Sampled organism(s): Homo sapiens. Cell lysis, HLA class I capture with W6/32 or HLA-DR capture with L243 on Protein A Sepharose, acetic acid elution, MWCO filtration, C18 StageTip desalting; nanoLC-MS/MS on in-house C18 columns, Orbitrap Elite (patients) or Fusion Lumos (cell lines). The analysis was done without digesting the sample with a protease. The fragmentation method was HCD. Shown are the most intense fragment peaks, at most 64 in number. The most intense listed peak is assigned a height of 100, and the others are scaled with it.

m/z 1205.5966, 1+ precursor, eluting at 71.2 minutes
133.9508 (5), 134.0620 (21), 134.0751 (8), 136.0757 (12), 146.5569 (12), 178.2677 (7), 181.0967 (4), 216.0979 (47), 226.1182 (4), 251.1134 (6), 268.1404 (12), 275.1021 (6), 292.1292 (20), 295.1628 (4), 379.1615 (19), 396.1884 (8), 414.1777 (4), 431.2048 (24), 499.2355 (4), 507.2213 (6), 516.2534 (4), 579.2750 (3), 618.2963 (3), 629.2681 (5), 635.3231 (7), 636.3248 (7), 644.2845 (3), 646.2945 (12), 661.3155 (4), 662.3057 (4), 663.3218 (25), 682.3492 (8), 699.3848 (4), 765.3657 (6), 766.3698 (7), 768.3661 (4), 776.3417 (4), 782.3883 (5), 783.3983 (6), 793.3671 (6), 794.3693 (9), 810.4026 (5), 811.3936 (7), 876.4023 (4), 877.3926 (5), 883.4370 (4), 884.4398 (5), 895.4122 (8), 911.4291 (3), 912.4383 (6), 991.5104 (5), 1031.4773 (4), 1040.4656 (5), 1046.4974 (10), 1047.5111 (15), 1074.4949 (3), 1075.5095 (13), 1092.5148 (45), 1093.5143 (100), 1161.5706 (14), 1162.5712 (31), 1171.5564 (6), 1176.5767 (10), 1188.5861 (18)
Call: SQYQRFTYL - 99%
PTMs: none | Molecular formula: C56H80N14O16 | Mass error: +1.4 ppm | Share of listed intensity explained: 27% | Backbone bonds with an ion: 7 of 8 | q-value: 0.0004 | Protein: Nuclear factor of activated T-cells, cytoplasmic 1 (NFATC1, O95644) | Residues: 686-694 | Organism: Homo sapiens | Stretches of unproven order: S1-Q2
Peak annotations: b2 216.10, b5 663.32, b3 379.16, precursor-NH3 1188.59, Y immonium 136.08, b5-NH3 646.29, y5-NH3 682.35, a5 635.32, b4 507.22, b6-NH3 793.37, b6 810.40, y5 699.38, y2 295.16, a7 883.44, b8 1074.49, b7 911.43